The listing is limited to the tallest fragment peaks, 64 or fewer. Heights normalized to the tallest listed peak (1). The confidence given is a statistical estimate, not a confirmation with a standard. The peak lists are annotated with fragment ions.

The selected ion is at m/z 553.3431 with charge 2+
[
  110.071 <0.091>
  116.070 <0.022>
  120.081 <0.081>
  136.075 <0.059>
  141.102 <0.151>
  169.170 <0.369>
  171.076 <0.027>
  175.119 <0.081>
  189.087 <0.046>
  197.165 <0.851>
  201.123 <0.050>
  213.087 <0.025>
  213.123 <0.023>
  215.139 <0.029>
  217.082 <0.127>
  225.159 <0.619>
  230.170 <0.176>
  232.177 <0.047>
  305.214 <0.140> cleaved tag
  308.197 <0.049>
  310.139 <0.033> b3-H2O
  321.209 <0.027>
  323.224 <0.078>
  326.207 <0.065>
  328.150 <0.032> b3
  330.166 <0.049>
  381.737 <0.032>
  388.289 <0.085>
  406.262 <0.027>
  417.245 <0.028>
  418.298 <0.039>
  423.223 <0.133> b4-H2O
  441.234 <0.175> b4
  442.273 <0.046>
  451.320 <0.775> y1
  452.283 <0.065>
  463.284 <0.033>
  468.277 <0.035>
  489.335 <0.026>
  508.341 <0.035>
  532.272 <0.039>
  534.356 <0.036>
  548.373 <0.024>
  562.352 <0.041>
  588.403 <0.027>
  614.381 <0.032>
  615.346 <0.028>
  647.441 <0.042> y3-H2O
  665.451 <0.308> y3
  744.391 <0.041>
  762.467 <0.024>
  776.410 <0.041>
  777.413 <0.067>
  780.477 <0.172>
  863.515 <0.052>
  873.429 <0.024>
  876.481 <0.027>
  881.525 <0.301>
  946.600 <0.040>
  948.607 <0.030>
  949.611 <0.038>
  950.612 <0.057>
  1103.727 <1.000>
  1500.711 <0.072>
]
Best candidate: EPTLTIK[+304.2071], probability 55%; alternatively EPTLTLK[+304.2071], probability 15%
These differ only by I and L, which have the same mass.
Precursor neutral mass: 1104.672 Da

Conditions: The analysed material came from Mus musculus. Sample details: material: chondrocytes; extract: total protein (unenriched); fraction: 04. Cleavage enzyme: trypsin. Instrument used: Orbitrap Fusion Lumos.